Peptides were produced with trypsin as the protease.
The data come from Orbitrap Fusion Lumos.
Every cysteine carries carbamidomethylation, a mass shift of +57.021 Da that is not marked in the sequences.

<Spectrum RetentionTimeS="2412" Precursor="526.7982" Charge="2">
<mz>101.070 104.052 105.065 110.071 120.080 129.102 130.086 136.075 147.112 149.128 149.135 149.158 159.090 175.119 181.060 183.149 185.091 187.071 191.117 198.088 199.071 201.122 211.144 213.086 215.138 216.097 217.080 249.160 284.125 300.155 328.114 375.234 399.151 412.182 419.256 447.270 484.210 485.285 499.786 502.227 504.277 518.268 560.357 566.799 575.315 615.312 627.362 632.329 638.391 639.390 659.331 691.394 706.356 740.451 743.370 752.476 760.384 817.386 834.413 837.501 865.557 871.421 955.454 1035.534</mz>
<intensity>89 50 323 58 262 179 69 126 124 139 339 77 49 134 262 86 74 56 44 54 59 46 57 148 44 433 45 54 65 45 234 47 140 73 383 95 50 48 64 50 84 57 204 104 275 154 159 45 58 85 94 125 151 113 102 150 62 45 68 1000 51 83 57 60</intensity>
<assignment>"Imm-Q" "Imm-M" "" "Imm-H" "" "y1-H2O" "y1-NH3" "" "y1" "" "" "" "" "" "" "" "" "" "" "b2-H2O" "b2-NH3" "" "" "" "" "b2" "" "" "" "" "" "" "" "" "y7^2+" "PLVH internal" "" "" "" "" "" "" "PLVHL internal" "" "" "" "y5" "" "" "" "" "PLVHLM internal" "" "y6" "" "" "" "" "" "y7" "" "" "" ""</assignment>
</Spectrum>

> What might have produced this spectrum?
SQPLVHLMK (firm, 99%)
Probably mixed in: ERESLQQMAEVTR, charge 3, m/z 526.26; its peaks: 175.119 = y1; 375.234 = y3; 502.227 = b4; 504.277 = y4; 575.315 = y5; 615.312 = b5; 706.356 = y6; 743.370 = b6; 834.413 = y7; 871.421 = b7